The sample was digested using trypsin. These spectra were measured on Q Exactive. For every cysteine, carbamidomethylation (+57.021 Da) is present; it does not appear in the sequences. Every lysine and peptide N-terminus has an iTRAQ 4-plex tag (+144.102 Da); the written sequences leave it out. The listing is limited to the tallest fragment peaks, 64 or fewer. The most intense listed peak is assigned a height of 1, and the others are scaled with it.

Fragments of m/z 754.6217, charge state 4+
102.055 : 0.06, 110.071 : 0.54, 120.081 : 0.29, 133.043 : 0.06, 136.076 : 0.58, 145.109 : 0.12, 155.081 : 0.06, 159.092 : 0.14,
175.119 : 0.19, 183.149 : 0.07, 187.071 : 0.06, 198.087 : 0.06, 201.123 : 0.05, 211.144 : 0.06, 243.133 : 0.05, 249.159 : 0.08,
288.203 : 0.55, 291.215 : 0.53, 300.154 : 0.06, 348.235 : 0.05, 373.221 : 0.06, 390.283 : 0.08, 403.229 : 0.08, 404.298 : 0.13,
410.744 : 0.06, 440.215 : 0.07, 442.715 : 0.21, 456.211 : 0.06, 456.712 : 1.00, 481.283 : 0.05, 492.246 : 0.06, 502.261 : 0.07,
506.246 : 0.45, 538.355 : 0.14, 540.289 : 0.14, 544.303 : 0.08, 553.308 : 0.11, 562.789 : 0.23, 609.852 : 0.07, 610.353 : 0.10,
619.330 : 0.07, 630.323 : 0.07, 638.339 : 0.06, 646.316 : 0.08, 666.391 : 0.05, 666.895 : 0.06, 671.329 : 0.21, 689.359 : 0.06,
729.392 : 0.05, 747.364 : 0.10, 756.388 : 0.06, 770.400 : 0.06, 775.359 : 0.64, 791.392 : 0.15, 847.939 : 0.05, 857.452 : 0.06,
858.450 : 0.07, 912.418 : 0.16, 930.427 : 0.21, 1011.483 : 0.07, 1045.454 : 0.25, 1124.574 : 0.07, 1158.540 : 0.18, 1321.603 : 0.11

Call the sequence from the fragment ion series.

The precursor appears at m/z 754.6217 with charge 4+; its neutral mass is 3014.458 Da.

We read the y series from the C-terminus, starting from water plus a proton (19.018):
y1 175.119: +156.101 = R
y2 288.203: +113.084 = L/I
y3 403.229: +115.026 = D
y4 540.289: +137.060 = H
y5 671.329: +131.040 = M
y6 770.400: +99.071 = V
y7 930.427: +160.027 = C(+57.02)
y8 1045.454: +115.027 = D
y9 1158.540: +113.086 = L/I
y10 1321.603: +163.063 = Y
What is left from the last y ion to MH+: 1693.86 = an unresolved gap

b ladder, read from the N-terminal end, beginning with a proton (1.007):
b2 373.221: +372.214 = a mass that would fit D + L/I, or E + V, or M + P, after taking off the terminal +144.10
b3 502.261: +129.040 = E
b5 646.316: +144.055 = a mass that would fit G + S
b6 775.359: +129.043 = E
b7 912.418: +137.059 = H
b8 1011.483: +99.065 = V
b9 1124.574: +113.091 = L/I

Given the precursor mass, the b ion at 1124.574 and the y ion at 1321.603 break bonds that are 570.30 apart: an unresolved gap

That gives [372.214]E[144.055]EHVL[570.30]YLDCVMHDLR; these steps do not settle the rest. L stands for leucine or isoleucine, which have the same mass.

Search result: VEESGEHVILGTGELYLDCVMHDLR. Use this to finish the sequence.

The gap of 372.214 is [iTRAQ4plex]-VE, calculated 372.213.
The gap of 144.055 is SG, calculated 144.053.
The gap of 570.30 is LGTGEL, calculated 570.301.
Whole peptide: calculated 3014.460 Da, measured 3014.458.

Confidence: almost certain, 99%
Peak assignments: y_1+ +R = 175.12; y_2+ +L = 288.20; y_3+ +D = 403.23; y_4+ +H = 540.29; y_5+ +M = 671.33; y_6+ +V = 770.40; y_7+ +C = 930.43; y_8+ +D = 1045.45; y_9+ +L = 1158.54; y_10+ +Y = 1321.60; b_2+ +VE = 373.22; b_3+ +E = 502.26; b_5+ +SG = 646.32; b_6+ +E = 775.36; b_7+ +H = 912.42; b_7++ = 456.71; b_8+ +V = 1011.48; b_8++ = 506.25; b_9+ +I = 1124.57; b_9++ = 562.79; b_10++ +L = 619.33; b_14++ = 791.39; b_15++ +L = 847.94; b_12-H2O++ = 689.36; a_6+ = 747.36; int. GE = 187.07; int. EL = 243.13; int. GEL = 300.15; immonium E = 102.06; immonium H = 110.07; immonium C(cam) = 133.04; immonium Y = 136.08; cleaved tag = 145.11